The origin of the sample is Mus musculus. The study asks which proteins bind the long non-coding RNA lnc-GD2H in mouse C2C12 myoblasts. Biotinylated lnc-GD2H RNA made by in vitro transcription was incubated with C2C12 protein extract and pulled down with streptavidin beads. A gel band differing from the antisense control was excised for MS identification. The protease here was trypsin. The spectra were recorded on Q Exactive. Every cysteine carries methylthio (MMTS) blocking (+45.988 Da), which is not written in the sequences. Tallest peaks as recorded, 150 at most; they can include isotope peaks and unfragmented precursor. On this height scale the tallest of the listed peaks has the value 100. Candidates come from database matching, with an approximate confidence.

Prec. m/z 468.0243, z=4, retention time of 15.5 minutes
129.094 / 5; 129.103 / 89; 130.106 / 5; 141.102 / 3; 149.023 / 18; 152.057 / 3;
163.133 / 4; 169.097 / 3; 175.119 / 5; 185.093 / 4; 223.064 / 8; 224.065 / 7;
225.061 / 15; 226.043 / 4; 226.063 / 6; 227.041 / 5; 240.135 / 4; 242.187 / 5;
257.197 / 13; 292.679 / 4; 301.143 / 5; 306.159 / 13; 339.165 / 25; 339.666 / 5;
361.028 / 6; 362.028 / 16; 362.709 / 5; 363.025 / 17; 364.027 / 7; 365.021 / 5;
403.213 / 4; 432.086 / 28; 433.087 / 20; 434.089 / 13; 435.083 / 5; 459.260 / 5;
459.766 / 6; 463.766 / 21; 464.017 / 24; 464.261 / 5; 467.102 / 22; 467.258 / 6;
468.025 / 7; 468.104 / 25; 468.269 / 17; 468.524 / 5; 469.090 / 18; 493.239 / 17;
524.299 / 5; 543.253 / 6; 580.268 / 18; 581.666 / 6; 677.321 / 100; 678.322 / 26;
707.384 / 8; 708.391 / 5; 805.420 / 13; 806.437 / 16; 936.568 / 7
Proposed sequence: KARPSPSVIKKPSGSSSR [90%]
Modifications: none
Calculated mass: 1868.0592 Da
Mass error: +4.8 ppm
Share of listed intensity explained: 40%
Protein's organism: Mus musculus
Order not shown by the fragments: K1-S7, V8-I9, G14-S17
Labelled peaks: y1 = 175.12; internal PS = 185.09; internal IK = 242.19; internal KK = 257.20; y7++ = 339.17; y7++ 13C = 339.67; b7++ = 362.71; y8++ = 403.21; p-NH3++++ = 463.77; p-NH3++++ 13C = 464.02; p++++ = 468.03; y5 = 493.24; y6 = 580.27; y7 = 677.32; y7 13C = 678.32; b7-NH3 = 707.38; b7-NH3 13C = 708.39; y8 = 805.42; b9 = 936.57